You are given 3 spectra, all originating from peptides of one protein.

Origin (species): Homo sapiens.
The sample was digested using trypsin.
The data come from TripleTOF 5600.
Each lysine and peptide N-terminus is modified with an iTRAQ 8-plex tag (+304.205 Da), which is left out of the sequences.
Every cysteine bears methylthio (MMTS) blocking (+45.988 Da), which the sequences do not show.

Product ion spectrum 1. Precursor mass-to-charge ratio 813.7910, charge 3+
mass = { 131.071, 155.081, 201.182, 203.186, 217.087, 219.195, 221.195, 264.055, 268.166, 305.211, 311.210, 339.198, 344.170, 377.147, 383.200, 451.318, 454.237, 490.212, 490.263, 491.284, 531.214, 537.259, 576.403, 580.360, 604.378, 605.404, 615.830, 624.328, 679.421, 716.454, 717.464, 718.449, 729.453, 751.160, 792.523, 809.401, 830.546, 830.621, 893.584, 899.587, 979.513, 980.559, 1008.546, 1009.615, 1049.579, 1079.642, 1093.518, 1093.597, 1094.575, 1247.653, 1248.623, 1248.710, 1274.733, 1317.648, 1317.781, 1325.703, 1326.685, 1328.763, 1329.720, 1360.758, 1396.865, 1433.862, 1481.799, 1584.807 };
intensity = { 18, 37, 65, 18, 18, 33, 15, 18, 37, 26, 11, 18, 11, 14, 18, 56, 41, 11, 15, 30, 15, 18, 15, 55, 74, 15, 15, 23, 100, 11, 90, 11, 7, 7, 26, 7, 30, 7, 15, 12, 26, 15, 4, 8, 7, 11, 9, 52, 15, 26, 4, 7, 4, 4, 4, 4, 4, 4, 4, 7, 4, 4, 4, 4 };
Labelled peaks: 451.318 (y1 +K), 580.360 (y2 +E), 679.421 (y3 +V), 792.523 (y4 +I), 1079.642 (y7 +ADT), 491.284 (b1 +W), 604.378 (b2 +L), 717.464 (b3 +L), 830.546 (b4 +L), 1093.597 (b6 +CN), 1247.653 (b8 +PG), 1360.758 (b9 +L), 1328.763 (y10-H2O), 155.081 (PG internal), 268.166 (PGL internal), 305.211 (tag ion)
Candidates:
  WLLLCNPGLADTIVEK	very high

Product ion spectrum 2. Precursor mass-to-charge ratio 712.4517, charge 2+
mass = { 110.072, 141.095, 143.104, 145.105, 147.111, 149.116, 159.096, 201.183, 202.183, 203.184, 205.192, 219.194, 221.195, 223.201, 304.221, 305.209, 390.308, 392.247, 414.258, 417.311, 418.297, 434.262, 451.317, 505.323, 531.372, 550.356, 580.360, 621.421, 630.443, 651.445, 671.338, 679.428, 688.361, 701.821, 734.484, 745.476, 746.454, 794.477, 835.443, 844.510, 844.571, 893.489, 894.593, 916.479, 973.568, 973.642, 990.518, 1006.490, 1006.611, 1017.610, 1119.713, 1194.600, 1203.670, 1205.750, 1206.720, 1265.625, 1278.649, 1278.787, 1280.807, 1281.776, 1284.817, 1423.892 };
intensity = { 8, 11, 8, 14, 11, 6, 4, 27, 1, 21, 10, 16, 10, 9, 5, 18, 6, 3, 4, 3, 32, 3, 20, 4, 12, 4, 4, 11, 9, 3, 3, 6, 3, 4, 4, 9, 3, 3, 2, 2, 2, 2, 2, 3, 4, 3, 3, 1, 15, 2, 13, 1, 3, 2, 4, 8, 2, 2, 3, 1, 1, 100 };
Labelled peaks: 451.317 (y1 +K), 580.360 (y2 +E), 679.428 (y3 +V), 1006.611 (y6 +LVD), 418.297 (b1 +I), 630.443 (b3 +LV), 745.476 (b4 +D), 1423.892 (parent)
Candidates:
  ILVDVEK	very high

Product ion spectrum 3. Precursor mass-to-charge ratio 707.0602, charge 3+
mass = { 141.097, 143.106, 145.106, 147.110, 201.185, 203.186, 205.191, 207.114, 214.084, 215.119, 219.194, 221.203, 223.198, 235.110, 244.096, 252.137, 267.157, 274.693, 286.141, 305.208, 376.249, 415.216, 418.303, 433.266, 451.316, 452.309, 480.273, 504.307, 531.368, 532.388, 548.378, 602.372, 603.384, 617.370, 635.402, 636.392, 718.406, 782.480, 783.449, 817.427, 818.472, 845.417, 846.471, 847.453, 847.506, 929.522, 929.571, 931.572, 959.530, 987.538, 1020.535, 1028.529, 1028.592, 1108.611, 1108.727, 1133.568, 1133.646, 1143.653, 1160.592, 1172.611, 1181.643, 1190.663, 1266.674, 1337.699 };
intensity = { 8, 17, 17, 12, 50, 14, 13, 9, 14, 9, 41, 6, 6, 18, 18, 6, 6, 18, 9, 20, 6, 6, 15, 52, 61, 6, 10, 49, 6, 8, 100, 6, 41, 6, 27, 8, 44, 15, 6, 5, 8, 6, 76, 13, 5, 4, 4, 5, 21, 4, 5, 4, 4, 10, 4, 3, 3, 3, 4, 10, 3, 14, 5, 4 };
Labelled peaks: 451.316 (y1 +K), 548.378 (y2 +P), 274.693 (y2++), 635.402 (y3 +S), 782.480 (y4 +F), 929.522 (y5 +F), 433.266 (b1 +Q), 504.307 (b2 +A), 603.384 (b3 +V), 718.406 (b4 +D), 846.471 (b5 +Q), 959.530 (b6 +I), 1337.699 (b10), 1172.611 (b9-H2O), 818.472 (a5), 286.141 (AVD internal)
Candidates:
  QAVDQISSGFFSPK	very high

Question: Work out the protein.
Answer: Glycogen phosphorylase, brain form (PYGB, P11216).

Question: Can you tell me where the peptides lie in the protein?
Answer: ILVDVEK (353-359), WLLLCNPGLADTIVEK (492-507), QAVDQISSGFFSPK (741-754).

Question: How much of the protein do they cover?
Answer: They cover 4% of the protein, 37 of its 843 residues.